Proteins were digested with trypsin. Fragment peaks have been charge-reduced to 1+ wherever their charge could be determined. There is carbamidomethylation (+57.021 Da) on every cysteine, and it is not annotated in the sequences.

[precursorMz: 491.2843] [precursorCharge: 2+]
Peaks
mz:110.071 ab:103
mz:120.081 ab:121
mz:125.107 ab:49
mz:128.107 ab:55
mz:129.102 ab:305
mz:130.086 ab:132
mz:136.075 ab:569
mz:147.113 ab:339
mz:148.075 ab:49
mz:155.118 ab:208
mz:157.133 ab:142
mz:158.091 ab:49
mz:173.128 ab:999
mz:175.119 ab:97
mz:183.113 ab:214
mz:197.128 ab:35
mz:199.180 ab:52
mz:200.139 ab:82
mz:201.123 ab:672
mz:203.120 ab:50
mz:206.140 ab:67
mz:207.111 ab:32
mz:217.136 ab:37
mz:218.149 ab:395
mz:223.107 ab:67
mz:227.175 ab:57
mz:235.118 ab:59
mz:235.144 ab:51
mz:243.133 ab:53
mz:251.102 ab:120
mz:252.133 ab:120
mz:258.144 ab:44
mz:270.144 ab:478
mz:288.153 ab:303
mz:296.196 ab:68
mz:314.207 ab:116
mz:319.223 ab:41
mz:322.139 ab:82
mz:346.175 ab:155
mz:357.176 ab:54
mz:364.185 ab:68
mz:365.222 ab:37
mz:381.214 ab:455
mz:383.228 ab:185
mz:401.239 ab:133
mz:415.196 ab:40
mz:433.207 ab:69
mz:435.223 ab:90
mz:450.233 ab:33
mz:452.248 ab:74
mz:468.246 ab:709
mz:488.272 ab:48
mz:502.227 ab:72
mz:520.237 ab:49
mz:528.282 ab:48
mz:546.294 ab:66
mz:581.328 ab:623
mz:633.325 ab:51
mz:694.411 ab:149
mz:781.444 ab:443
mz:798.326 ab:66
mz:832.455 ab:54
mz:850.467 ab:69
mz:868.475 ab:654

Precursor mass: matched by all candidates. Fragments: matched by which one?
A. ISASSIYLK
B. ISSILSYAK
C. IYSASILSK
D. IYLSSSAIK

Candidate B. The b and y ion matches total 4 for A, 11 for B, 4 for C and 2 for D.

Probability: 99%
Peak identities: 147.113 [y1], 218.149 [y2], 381.214 [y3], 468.246 [y4], 581.328 [y5], 694.411 [y6], 781.444 [y7], 868.475 [y8], 201.123 [b2], 288.153 [b3], 401.239 [b4], 129.102 [y1-H2O], 130.086 [y1-NH3], 200.139 [y2-H2O], 364.185 [y3-NH3], 450.233 [y4-H2O], 850.467 [y8-H2O], 183.113 [b2-H2O], 270.144 [b3-H2O], 383.228 [b4-H2O], 173.128 [a2], 199.180 [int(IL-CO)], 223.107 [int(SY-CO)], 227.175 [int(IL)], 251.102 [int(SY)], 296.196 [int(SIL-H2O)], 314.207 [int(SIL)], 322.139 [int(SYA)], 435.223 [int(LSYA)], 136.075 [imm. Y]